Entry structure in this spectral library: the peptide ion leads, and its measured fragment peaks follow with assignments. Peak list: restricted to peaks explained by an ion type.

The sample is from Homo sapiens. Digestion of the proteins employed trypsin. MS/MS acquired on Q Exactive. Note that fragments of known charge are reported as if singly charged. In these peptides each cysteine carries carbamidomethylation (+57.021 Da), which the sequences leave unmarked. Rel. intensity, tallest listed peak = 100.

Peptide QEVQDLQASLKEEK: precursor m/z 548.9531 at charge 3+
101.07 27 a1+
129.10 25 y1-H2O+
130.09 4 y1-NH3+
147.11 14 y1+
173.13 37 SL-CO internal
183.11 5 SL-H2O internal
201.12 42 SL internal
228.13 4 VQ internal
230.11 12 a2+
240.10 3 b2-H2O+
241.08 14 b2-NH3+
244.09 4 QD internal
258.11 13 b2+
258.14 15 y2-H2O+
276.15 19 y2+
339.16 5 b3-H2O+
340.15 14 b3-NH3+
343.16 10 VQD internal
357.18 16 b3+
367.21 5 y6++
402.73 11 y7++
405.20 5 y3+
457.75 11 y8-H2O++
466.76 5 y8++
467.22 8 b4-H2O+
533.29 9 y4+
582.25 58 b5-H2O+
600.26 5 b5+
635.83 12 y11-H2O++
695.33 26 b6-H2O+
733.41 40 y6+
804.44 75 y7+
823.39 5 b7-H2O+
915.48 38 y8-NH3+
932.50 14 y8+
1045.59 29 y9+
1160.61 66 y10+
1271.65 100 y11-NH3+
1288.67 60 y11+
1387.74 42 y12+
Est. probability: 99%

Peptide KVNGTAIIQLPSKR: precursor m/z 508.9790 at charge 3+
101.07 9 imm Q
173.09 1 TA internal
175.12 13 y1+
214.15 2 IQ-CO internal
228.17 2 b2+
242.15 13 IQ internal
244.15 16 y4++
300.69 5 y5++
342.70 2 b7++
344.15 2 NGTA internal
355.72 1 y6-H2O++
356.21 3 y6-NH3++
364.72 1 y6++
390.25 2 y3+
399.25 5 b8++
421.27 5 y7++
470.27 3 y4-NH3+
482.27 2 b5-H2O+
487.30 100 y4+
503.30 7 prec-NH3+++
554.29 1 b6-NH3+
571.32 23 b6+
600.38 31 y5+
666.39 3 b7-H2O+
667.38 2 b7-NH3+
684.40 66 b7+
698.92 1 y13++
711.42 6 y6-NH3+
728.44 44 y6+
780.46 1 b8-NH3+
797.48 21 b8+
841.52 12 y7+
925.55 15 b9+
1297.75 13 y12+
Est. probability: 99%

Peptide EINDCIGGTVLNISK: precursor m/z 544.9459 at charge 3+
102.06 7 a1+
147.11 6 y1+
215.14 53 a2+
225.12 8 b2-H2O+
228.13 7 IGG internal
234.15 24 y2+
339.16 7 b3-H2O+
347.23 6 y3+
407.25 10 y8-H2O++
435.76 12 y9-H2O++
454.19 16 b4-H2O+
461.27 13 y4+
472.21 7 b4+
574.35 100 y5+
673.43 7 y6+
774.46 9 y7+
831.50 7 y8+
870.51 19 y9-H2O+
888.51 62 y9+
983.58 6 y10-H2O+
Est. probability: 99%